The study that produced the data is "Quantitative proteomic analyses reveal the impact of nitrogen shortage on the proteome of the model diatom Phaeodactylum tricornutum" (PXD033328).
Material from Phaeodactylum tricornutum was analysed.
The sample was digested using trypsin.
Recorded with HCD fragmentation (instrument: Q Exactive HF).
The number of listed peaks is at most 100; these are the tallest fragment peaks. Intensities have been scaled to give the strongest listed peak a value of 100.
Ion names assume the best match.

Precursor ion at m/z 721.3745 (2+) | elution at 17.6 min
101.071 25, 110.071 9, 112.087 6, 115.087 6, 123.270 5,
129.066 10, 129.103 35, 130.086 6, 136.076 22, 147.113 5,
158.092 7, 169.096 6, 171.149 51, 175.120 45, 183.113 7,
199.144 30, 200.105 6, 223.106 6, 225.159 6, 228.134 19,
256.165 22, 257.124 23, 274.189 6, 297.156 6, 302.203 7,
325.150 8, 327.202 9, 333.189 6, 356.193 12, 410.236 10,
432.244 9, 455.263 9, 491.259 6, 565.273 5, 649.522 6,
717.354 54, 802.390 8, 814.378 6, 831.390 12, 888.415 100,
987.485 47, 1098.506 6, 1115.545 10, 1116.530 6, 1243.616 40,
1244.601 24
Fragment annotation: {"175.120": "y1", "333.189": "y3", "491.259": "y5", "717.354": "y7", "831.390": "y8", "888.415": "y9", "987.485": "y10", "1115.545": "y11", "1243.616": "y13", "199.144": "b2", "256.165": "b3", "327.202": "b4", "455.263": "b5", "158.092": "y1-17", "814.378": "y8-17", "1098.506": "y11-17", "171.149": "a2", "129.066": "GA internal", "200.105": "AQ internal", "228.134": "QV internal", "257.124": "GAQ internal", "356.193": "VGAQ internal", "101.071": "immonium Q", "112.087": "immonium R-17"}
Match: VVGAQVGNPEASASR
Confidence: secure, 99%
Other possibilities: none close
Chemical formula: C59H100N20O22
Calculated monoisotopic mass: 1440.7321 Da
Precursor error: +1.6 ppm
Explained intensity: 73%
Taxon: Phaeodactylum tricornutum
Stretches of unproven order: P9-E10, A11-S12, A13-S14